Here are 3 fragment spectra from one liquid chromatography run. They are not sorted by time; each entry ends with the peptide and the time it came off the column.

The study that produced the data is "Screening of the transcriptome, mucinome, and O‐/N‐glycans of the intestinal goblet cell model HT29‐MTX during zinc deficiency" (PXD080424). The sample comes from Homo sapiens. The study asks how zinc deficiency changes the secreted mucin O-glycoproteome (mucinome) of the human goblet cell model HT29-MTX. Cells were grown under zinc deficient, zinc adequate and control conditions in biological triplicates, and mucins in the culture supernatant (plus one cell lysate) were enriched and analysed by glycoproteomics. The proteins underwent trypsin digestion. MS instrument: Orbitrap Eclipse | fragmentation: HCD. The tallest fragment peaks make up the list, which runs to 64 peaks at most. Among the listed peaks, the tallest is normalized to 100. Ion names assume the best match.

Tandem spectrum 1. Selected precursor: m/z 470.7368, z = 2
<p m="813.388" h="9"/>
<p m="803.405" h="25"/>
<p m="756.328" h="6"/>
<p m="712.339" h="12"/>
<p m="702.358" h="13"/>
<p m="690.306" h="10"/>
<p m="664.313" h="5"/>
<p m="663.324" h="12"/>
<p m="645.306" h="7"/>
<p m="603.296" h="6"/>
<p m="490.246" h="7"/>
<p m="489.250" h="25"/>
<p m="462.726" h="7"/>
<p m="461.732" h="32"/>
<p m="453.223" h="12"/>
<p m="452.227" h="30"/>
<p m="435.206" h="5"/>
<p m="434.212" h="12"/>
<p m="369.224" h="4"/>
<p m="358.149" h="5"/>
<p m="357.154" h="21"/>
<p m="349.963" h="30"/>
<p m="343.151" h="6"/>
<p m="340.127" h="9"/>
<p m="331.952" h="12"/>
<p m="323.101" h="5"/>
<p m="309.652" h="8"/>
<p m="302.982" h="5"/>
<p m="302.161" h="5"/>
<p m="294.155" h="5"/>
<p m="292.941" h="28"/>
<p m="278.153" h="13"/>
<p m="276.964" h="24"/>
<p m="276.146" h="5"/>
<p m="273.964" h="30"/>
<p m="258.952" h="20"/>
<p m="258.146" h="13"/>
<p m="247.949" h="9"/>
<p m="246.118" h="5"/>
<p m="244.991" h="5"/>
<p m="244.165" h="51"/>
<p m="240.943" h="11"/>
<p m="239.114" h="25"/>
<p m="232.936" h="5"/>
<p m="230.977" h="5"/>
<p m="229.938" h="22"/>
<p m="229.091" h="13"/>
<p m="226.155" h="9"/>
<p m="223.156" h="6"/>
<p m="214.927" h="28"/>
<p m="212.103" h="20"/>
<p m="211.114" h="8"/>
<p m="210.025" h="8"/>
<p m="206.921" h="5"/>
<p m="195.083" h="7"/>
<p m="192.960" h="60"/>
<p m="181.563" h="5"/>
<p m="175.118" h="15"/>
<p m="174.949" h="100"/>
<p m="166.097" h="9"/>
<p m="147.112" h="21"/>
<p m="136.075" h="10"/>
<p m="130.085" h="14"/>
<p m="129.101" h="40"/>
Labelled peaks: 129.101 is y_1-H2O; 130.085 is y_1-NH3; 147.112 is y_1; 239.114 is b_2; 278.153 is y_2; 434.212 is b_4-H2O; 435.206 is b_4-NH3; 452.227 is b_4; 461.732 is p-H2O^2; 489.250 is y_4; 603.296 is y_5; 645.306 is b_6-H2O; 663.324 is b_6; 702.358 is y_6; 803.405 is y_7
Best candidate: HTVNPNMK
Confidence: 99%
Recorded at 17.7 min

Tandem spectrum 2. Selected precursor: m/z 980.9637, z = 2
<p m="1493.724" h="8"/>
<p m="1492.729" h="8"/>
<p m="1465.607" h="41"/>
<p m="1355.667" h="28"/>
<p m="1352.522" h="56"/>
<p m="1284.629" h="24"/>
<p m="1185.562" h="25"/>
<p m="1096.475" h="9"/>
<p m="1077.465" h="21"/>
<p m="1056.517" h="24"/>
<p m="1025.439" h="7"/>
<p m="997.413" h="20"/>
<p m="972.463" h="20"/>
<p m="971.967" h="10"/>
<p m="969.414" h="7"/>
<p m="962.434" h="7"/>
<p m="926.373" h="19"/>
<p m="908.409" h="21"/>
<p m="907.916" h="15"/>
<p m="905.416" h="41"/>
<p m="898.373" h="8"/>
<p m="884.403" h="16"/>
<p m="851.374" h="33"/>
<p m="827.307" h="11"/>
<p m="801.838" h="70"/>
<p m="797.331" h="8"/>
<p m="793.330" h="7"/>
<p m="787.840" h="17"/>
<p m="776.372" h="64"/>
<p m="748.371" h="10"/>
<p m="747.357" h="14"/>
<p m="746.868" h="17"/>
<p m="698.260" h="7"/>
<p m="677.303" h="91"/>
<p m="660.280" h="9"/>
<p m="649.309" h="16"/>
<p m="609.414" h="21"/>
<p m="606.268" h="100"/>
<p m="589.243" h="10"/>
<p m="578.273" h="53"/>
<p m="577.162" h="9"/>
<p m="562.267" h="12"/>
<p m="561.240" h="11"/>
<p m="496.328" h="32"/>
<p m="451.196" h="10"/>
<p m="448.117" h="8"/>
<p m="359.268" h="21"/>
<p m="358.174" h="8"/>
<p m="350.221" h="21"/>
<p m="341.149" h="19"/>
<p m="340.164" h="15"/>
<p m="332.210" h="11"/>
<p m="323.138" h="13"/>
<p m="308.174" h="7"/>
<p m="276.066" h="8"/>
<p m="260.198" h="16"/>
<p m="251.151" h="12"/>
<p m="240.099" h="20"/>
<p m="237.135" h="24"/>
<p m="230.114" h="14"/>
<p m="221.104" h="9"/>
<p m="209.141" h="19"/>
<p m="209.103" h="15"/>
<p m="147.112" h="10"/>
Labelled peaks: 147.112 is y_1; 209.103 is int. HA; 209.141 is int. HV-CO; 230.114 is int. QT; 237.135 is int. HV; 240.099 is b_2; 251.151 is int. IH; 260.198 is y_2; 276.066 is int. DC(cam); 308.174 is int. HAV; 323.138 is b_3-H2O; 340.164 is int. QTQ-H2O; 341.149 is b_3; 350.221 is int. IHV; 358.174 is int. QTQ; 359.268 is y_3; 448.117 is int. GDC(cam)D; 451.196 is b_4-H2O; 496.328 is y_4; 578.273 is a_5; 589.243 is b_5-NH3; 606.268 is b_5; 609.414 is y_5; 649.309 is a_6; 660.280 is b_6-NH3; 677.303 is b_6; 746.868 is y_13^2; 776.372 is b_7; 793.330 is b_14-NH3^2; 801.838 is b_14^2; 851.374 is b_15^2; 905.416 is b_8; 907.916 is b_16^2; 962.434 is b_9; 971.967 is p-H2O^2; 972.463 is p-NH3^2; 1056.517 is y_9; 1077.465 is b_10; 1185.562 is y_10; 1284.629 is y_11; 1352.522 is b_12; 1355.667 is y_12; 1465.607 is b_13; 1492.729 is y_13; 1493.724 is y_13 isotope
Best candidate: (pyro)-QQTQHAVEGDC(cam)DIHVLK
Confidence: 99%
Recorded at 42.2 min

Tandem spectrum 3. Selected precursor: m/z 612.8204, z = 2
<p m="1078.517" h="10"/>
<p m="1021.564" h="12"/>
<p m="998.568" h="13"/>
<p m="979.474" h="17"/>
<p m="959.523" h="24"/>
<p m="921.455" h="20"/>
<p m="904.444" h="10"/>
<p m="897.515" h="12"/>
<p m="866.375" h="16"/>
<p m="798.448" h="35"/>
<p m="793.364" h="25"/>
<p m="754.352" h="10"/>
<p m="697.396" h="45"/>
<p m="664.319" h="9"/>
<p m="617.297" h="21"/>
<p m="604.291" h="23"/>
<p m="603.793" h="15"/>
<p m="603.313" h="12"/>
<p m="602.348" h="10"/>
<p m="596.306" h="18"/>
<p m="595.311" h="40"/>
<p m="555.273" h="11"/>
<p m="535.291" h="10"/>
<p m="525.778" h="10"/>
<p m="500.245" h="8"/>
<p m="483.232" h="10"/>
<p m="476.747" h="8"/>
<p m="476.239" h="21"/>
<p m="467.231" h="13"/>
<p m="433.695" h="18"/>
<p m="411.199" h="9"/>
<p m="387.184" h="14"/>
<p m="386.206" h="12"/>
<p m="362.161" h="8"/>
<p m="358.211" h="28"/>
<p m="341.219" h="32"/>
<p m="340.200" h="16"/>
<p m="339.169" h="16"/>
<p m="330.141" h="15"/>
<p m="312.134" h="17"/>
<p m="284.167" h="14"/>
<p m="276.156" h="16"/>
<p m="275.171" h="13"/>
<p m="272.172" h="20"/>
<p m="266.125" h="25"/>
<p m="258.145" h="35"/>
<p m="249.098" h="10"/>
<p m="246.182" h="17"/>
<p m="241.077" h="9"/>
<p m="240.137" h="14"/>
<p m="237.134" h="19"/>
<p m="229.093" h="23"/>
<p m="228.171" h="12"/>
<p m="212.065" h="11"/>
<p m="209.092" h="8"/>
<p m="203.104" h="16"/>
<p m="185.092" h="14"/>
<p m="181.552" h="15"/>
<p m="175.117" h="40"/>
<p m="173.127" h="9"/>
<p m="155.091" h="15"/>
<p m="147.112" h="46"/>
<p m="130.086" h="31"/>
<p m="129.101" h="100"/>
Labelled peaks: 129.101 is y_1-H2O; 130.086 is y_1-NH3; 147.112 is y_1; 228.171 is y_2-H2O; 246.182 is y_2; 249.098 is b_2-NH3; 266.125 is b_2; 362.161 is b_3-H2O; 433.695 is b_7^2; 535.291 is y_9-H2O^2; 602.348 is y_5; 866.375 is b_7; 959.523 is y_8; 979.474 is b_8; 1078.517 is b_9
Best candidate: HQNKDQDIVK
Confidence: 99%
Recorded at 16.7 min